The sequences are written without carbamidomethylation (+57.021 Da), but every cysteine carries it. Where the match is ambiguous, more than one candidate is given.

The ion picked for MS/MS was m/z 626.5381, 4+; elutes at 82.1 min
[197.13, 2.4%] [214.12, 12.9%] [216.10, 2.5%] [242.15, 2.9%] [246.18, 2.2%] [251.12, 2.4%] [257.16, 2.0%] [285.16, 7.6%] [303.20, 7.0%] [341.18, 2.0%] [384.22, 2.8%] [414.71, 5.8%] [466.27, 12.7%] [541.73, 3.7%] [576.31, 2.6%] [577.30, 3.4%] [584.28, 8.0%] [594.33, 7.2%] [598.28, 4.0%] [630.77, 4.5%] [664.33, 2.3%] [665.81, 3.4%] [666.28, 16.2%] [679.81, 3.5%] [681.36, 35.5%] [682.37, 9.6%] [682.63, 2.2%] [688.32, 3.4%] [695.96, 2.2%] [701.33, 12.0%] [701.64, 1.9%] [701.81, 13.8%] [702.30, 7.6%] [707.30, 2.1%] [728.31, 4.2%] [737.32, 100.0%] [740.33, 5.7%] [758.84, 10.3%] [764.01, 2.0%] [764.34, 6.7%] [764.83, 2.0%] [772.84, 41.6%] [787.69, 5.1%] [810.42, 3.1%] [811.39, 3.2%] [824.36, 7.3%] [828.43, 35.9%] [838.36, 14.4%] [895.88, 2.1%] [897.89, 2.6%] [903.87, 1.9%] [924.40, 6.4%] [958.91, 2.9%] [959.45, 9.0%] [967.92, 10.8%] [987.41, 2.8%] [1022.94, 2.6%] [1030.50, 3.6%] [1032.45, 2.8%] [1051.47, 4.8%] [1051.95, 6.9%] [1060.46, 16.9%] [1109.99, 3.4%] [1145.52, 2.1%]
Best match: AAAAVGQSGLMSLYDAMFSQYGVK with a calcium ion in place of two protons (+37.947 Da) (unlocalised), 90%
Source protein: Uncharacterized protein (PSYICH_LOCUS665, A0A9P0CKB1)
Peak identities:
m/z 246.18: y2
m/z 303.20: y3
m/z 466.27: y4
m/z 594.33: y5
m/z 681.36: y6
m/z 341.18: y6^2
m/z 828.43: y7
m/z 414.71: y7^2
m/z 959.45: y8
m/z 1030.50: y9
m/z 895.88: y15^2
m/z 924.40: y16^2
m/z 967.92: y17^2
m/z 1060.46: y19^2
m/z 1109.99: y20^2
m/z 1145.52: y21^2
m/z 214.12: b3
m/z 285.16: b4
m/z 384.22: b5
m/z 577.30: y5-NH3
m/z 664.33: y6-NH3
m/z 810.42: y7-H2O
m/z 811.39: y7-NH3
m/z 764.83: y13-H2O^2
m/z 958.91: y17-H2O^2
m/z 1022.94: y18-H2O^2
m/z 1051.47: y19-H2O^2
m/z 1051.95: y19-NH3^2
m/z 257.16: a4
m/z 216.10: int QS
m/z 242.15: int AAV

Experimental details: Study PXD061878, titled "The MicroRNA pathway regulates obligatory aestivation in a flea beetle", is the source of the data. Origin (species): Psylliodes chrysocephalus. Sample details: material: whole body, adult females (pool of 4). The proteins had been digested by trypsin. Instrument: Q Exactive (fragmentation by HCD).